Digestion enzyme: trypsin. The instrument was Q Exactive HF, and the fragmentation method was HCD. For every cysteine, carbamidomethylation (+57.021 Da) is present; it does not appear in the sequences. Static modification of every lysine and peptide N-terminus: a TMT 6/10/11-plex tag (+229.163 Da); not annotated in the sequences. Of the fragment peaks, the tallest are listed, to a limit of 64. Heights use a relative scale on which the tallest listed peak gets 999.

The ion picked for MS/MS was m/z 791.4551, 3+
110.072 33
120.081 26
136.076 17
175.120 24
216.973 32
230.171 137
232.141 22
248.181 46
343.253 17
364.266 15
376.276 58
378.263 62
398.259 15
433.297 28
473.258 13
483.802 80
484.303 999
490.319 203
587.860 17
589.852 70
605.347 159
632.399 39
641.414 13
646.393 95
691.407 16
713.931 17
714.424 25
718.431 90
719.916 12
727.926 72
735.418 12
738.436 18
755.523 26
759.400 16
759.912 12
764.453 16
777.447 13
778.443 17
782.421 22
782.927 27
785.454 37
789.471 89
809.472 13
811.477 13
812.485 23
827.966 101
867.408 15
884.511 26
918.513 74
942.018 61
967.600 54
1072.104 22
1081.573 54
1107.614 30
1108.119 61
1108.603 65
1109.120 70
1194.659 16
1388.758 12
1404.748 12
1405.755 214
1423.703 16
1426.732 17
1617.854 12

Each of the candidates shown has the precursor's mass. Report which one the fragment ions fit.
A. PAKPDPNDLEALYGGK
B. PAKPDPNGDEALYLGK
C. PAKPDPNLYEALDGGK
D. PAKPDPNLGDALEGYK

Which one? C, PAKPDPNLYEALDGGK.

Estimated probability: 0.99
Explained peaks:
484.303  b5^2+
1405.755  y11
490.319  y3
605.347  y4
230.171  tag ion
827.966  b11^2+
646.393  b8^2+
718.431  y5
789.471  y6
918.513  y7
727.926  b9^2+
589.852  b7^2+
378.263  b3^2+
942.018  b13^2+
376.276  y1
1081.573  y8
967.600  b5
785.454  p-18^3+
433.297  y2
884.511  b12^2+
755.523  b3
136.076  immonium Y
1194.659  y9
398.259  b2